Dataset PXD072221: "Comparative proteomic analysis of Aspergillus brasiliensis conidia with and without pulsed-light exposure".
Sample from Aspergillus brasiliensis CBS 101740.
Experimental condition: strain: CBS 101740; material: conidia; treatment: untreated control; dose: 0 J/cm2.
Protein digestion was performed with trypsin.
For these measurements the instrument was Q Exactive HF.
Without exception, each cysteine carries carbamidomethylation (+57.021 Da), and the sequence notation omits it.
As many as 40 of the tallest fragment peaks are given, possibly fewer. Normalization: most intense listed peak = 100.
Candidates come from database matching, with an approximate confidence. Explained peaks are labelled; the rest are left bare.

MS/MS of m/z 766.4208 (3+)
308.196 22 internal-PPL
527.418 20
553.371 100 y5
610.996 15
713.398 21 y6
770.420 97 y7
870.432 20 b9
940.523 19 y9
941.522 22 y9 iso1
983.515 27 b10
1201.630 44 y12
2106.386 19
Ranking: {"VGSGGLVWNLIGGFGIGCPPLVK": 0.90}
PTMs: only the fixed ones
Formula: C107H169N27O27S
Share of listed intensity explained: 87%
Cleavages seen: 7 of 22
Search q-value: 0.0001
Species: Aspergillus brasiliensis